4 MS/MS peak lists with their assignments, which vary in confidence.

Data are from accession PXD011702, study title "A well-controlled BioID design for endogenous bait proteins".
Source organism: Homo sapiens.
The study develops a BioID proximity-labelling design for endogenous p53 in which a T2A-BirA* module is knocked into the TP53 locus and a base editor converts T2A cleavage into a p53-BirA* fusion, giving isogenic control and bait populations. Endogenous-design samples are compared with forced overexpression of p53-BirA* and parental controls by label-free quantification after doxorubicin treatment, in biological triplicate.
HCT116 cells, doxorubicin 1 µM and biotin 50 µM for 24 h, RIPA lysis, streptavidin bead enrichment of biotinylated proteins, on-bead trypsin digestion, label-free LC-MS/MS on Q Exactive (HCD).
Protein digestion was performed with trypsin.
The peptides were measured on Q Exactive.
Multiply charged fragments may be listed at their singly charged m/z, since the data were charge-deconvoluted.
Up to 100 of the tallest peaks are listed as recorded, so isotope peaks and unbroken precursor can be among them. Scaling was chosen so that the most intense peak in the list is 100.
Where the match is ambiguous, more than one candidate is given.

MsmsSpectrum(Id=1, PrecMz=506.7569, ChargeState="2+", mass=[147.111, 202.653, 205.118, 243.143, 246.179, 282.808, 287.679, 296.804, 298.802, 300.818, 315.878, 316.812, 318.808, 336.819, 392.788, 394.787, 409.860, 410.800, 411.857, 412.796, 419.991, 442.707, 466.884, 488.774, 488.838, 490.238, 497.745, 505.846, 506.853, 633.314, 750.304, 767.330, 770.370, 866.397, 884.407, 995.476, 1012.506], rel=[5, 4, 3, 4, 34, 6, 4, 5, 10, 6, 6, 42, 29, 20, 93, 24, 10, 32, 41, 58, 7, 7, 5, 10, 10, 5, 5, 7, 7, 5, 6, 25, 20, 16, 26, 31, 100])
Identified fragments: 147.111: y1 +K, 246.179: y2 +V, 633.314: y5 +EEE, 770.370: y6 +H, 884.407: y7 +N, 442.707: y7²⁺, 243.143: b2 +KN, 767.330: b6, 866.397: b7 +V, 750.304: b6-NH3, 497.745: parent-H2O²⁺, 1012.506: parent
Match: KNHEEEVK, probability 99%
Modified residues: none
Matched intensity: 35%
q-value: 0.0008

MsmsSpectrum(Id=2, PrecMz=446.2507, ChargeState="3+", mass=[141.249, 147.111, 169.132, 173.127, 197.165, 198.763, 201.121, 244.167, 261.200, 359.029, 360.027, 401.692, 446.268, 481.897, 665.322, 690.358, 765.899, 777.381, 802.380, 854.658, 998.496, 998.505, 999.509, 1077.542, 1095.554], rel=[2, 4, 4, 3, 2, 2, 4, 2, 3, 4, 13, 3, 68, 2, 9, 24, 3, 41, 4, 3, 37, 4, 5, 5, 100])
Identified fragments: 147.111: y1 +K, 665.322: y6, 802.380: y7 +H, 401.692: y7²⁺, 998.505: y9 +PV, 1095.554: y10 +P, 1077.542: y10-H2O, 999.509: y9 M+1
Match: LKPPVHYNGPSK, probability 90%
Modified residues: none
Matched intensity: 38%
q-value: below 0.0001

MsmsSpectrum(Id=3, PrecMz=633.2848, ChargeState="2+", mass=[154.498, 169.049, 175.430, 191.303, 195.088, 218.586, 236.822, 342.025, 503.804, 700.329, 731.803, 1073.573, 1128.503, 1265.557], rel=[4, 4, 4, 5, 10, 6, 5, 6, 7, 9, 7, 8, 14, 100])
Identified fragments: 700.329: y7, 1128.503: y11, 195.088: b2 +HG, 1265.557: parent
Match: HGQQDGAGNPER, probability 90%
Modified residues: none
Matched intensity: 70%
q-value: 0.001

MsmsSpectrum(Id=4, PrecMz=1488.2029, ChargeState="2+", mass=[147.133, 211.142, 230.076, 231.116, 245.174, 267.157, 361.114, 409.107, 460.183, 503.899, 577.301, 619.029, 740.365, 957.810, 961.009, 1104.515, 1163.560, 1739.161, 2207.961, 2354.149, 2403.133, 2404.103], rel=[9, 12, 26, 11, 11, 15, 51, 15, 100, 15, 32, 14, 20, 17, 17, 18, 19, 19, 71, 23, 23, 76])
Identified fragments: 577.301: y5, 740.365: y6 +Y, 2403.133: y21, 230.076: b2 +DN, 361.114: b3 +M, 460.183: b4 +V, 211.142: int(IP), 231.116: int(MV)
Match: DNMVIPVPEAESNIAYYESIYPGEFK, probability 60%